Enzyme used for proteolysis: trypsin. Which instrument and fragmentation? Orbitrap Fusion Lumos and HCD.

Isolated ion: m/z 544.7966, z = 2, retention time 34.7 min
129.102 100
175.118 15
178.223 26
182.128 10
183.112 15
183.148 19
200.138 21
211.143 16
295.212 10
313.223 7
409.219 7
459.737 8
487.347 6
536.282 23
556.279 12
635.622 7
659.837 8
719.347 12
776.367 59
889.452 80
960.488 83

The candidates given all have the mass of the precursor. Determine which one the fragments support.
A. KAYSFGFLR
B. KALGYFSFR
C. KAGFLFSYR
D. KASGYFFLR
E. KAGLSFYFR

Choice B, KALGYFSFR. Match counts for b and y ions: 4 for A, 9 for B, 4 for C, 4 for D and 5 for E.

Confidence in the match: confident, 99%
Peak identities:
mz,ion
175.118,y1
409.219,y3
556.279,y4
719.347,y5
776.367,y6
889.452,y7
960.488,y8
200.138,b2
313.223,b3
182.128,b2-H2O
183.112,b2-NH3
295.212,b3-H2O
536.282,precursor-NH3++